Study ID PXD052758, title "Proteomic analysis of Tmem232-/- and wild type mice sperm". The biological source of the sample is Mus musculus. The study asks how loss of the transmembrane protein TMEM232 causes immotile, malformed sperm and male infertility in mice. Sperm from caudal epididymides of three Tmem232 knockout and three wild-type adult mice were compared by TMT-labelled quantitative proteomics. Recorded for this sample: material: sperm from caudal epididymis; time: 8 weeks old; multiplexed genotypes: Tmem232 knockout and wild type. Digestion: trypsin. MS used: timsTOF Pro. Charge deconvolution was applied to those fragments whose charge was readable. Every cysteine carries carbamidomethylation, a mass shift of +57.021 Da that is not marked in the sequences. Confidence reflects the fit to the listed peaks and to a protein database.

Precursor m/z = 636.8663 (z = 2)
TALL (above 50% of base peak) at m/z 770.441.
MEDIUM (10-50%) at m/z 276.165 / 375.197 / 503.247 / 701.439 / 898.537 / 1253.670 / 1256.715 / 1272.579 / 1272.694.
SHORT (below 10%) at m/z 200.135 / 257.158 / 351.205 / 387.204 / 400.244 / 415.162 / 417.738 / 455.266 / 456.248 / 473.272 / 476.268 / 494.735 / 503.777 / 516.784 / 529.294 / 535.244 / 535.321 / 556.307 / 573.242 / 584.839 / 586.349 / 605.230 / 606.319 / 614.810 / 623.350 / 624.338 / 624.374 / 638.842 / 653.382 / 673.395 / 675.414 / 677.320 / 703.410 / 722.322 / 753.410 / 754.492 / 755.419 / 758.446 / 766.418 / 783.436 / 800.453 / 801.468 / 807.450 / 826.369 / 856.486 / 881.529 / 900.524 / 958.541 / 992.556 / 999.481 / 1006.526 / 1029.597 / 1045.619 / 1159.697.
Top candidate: NLFKPSLPTQK
Reliability: firm
PTMs: none
Intensity explained: 37%
Cleavages seen: 6 of 10
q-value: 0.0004
Protein match: GDH/6PGL endoplasmic bifunctional protein (H6pd, Q8CFX1)
Residues: 414-424
Organism: Mus musculus
Order not fixed by the main ion series: N1-L2, P8-K11
Fragment assignments: [(473.272, "y4+"), (586.349, "y5+"), (673.395, "y6+"), (770.441, "y7+"), (898.537, "y8+"), (1045.619, "y9+"), (375.197, "b3+"), (800.453, "b7+"), (455.266, "y4-H2O+"), (456.248, "y4-NH3+"), (753.410, "y7-NH3+"), (783.436, "b7-NH3+"), (624.338, "internal-PSLPTQ")]